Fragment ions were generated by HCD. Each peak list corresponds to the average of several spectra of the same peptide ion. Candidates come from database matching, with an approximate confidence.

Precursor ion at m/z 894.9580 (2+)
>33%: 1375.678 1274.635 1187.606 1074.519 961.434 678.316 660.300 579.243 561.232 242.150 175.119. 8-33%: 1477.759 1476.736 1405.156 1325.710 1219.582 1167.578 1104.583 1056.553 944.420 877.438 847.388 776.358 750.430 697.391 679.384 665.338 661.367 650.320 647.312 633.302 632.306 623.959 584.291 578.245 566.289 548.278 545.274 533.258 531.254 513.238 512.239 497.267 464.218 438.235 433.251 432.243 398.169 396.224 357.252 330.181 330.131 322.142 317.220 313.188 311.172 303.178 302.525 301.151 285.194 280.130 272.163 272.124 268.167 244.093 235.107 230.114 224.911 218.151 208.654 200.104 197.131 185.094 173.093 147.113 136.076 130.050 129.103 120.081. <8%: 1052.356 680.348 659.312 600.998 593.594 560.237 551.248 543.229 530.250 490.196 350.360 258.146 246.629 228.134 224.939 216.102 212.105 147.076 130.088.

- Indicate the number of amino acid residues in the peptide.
  Its length is 17 residues.

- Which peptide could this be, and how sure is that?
  GAIATTSLINAENTEQR, 0.99

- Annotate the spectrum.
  [(175.119, "y1+"), (242.150, "b3+"), (285.194, "a4+"), (303.178, "y2+"), (313.188, "b4+"), (396.224, "b5-H2O+"), (497.267, "b6-H2O+"), (647.312, "y5+"), (697.391, "b8-H2O+"), (776.358, "y6+"), (847.388, "y7+"), (944.420, "y8-NH3+"), (961.434, "y8+"), (1074.519, "y9+"), (1187.606, "y10+"), (1274.635, "y11+"), (1375.678, "y12+"), (1476.736, "y13+"), (1477.759, "y13+ M+1")]